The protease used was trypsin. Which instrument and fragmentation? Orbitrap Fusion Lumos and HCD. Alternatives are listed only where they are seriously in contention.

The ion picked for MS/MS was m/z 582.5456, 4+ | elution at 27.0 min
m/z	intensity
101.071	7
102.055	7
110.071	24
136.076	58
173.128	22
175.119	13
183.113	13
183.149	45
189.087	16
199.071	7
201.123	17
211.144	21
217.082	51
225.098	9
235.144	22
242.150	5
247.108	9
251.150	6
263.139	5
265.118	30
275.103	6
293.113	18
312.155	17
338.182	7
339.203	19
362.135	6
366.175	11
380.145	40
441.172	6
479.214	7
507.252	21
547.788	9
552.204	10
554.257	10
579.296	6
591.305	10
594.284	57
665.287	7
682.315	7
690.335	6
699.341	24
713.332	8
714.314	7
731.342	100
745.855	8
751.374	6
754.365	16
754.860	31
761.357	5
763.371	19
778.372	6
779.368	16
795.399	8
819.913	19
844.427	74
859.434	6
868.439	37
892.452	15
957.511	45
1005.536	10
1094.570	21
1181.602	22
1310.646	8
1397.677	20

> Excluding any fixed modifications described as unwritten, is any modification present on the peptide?
None.

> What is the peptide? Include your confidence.
ISEYVPLQSESHLIHSGSTSR (prob. 99%)

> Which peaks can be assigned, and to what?
Q immonium at 101.071; E immonium at 102.055; H immonium at 110.071; Y immonium at 136.076; a2 at 173.128; y1 at 175.119; b2-H2O at 183.113; internal-PL-CO at 183.149; internal-ST at 189.087; internal-SE-H2O at 199.071; b2 at 201.123; internal-PL at 211.144; internal-SE at 217.082; internal-SH at 225.098; internal-YV-CO at 235.144; internal-LQ at 242.150; internal-HL at 251.150; internal-YV at 263.139; internal-EY-CO at 265.118; internal-EY-H2O at 275.103; internal-EY at 293.113; b3-H2O at 312.155; internal-SHL at 338.182; internal-PLQ at 339.203; internal-SEY-H2O at 362.135; y7^2 at 366.175; internal-SEY at 380.145; internal-SESH at 441.172; internal-SEYV at 479.214; y5 at 507.252; y10^2 at 547.788; y16^3 at 579.296; y11^2 at 591.305; y6 at 594.284; y13-H2O^2 at 690.335; y13^2 at 699.341; y7-H2O at 713.332; y7-NH3 at 714.314; y7 at 731.342; y14-H2O^2 at 754.365; y14-NH3^2 at 754.860; y14^2 at 763.371; y15^2 at 819.913; y8 at 844.427; y16-H2O^2 at 859.434; y16^2 at 868.439; y9 at 957.511; y10 at 1094.570; y11 at 1181.602; y12 at 1310.646; y13 at 1397.677

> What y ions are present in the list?
y1, y5, y6, y7, y8, y9, y10, y11, y12, y13, y14, y15 and y16.

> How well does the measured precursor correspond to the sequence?
Compared with the calculated m/z (582.5461), the error amounts to -0.9 ppm.

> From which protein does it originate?
Cubilin (O3P69_001286, A0AAW0URK2), residues 4108 to 4128.